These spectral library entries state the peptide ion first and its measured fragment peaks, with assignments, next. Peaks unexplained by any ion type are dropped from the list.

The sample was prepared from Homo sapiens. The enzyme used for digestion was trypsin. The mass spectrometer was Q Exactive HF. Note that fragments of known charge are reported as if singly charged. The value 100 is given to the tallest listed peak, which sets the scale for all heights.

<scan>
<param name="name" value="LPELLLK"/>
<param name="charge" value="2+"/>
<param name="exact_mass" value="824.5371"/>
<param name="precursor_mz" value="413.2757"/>
<Mz>147.113 183.149 199.107 199.180 211.144 215.138 225.123 227.102 227.174 242.186 243.134 260.196 312.192 338.205 340.186 340.260 347.727 356.217 373.280 425.276 435.259 453.270 486.364 538.359 566.354 597.396 615.407 712.459</Mz>
<int>16 5 10 3 3 1 1 23 5 2 7 13 1 2 44 2 1 7 10 13 1 30 17 11 9 5 25 100</int>
<annotation>"y1" "a2" "internal PE-CO" "internal LL-CO" "b2" "internal EL-CO" "internal EL-H2O" "internal PE" "internal LL" "y2-H2O" "internal EL" "y2" "a3" "internal ELL-H2O" "b3" "internal LLL" "y6-H2O++" "internal ELL" "y3" "a4" "b4-H2O" "b4" "y4" "a5" "b5" "y5-H2O" "y5" "y6"</annotation>
</scan>
Confidence: very high, 98%

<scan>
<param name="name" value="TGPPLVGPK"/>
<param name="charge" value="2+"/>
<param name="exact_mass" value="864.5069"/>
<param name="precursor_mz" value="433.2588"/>
<Mz>147.113 159.077 226.156 244.166 301.187 305.700 400.255 464.288 610.393 707.444 764.462</Mz>
<int>39 25 5 16 34 11 14 6 100 82 5</int>
<annotation>"y1" "b2" "y2-H2O" "y2" "y3" "y6++" "y4" "internal PPLVG" "y6" "y7" "y8"</annotation>
</scan>
Confidence: very high, 99%

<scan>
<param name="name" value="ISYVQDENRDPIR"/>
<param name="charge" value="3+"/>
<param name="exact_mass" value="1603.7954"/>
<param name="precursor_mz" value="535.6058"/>
<Mz>173.128 175.119 201.123 223.108 251.102 288.203 385.255 385.714 450.236 571.783 1241.618 1404.677 1491.719</Mz>
<int>15 43 14 9 7 29 100 6 13 11 19 32 58</int>
<annotation>"a2" "y1" "b2" "internal SY-CO" "internal SY" "y2" "y3" "y6++" "y7++" "y9++" "y10" "y11" "y12"</annotation>
</scan>
Confidence: very high, 99%